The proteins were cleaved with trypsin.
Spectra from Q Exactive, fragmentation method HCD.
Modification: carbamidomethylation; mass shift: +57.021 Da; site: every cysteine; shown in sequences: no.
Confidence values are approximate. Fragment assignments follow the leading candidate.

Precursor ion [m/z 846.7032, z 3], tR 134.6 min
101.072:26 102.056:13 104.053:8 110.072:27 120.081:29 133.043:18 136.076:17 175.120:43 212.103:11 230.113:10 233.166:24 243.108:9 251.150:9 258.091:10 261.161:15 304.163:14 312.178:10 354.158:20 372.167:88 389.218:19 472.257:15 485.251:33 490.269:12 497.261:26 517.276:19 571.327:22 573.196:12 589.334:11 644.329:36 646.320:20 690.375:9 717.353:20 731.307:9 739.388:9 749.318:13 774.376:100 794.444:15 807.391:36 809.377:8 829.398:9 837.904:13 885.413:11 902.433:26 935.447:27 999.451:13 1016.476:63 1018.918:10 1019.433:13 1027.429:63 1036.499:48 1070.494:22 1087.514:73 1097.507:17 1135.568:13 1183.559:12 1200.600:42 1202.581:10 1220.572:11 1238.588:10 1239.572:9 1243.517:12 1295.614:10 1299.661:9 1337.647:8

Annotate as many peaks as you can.
ion	m/z
y1	175.12
y2	312.18
y4	497.26
y5	644.33
y6	807.39
y7	935.45
y8	1036.50
y9	1135.57
y17 2+	1027.43
b3	372.17
b4	485.25
b11	1243.52
y17-NH3 2+	1018.92
b3-H2O	354.16
internal-PCAED	573.20
immonium Q	101.07
immonium E	102.06
immonium H	110.07
immonium F	120.08
immonium C(cam)	133.04
immonium Y	136.08

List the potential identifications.
SFHLPCAEDGECVTQYFGQHR, very high

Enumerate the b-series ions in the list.
b3, b4 and b11.

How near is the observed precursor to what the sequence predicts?
m/z calculated: 846.7024. Resulting error: +1.0 ppm.

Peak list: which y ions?
y1, y2, y4, y5, y6, y7, y8, y9 and y17.

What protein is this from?
PHD-type domain-containing protein (LOC769884, A0A8V0XNC6, Gallus gallus), residues 102 to 122; number of other genes with the same peptide: 1.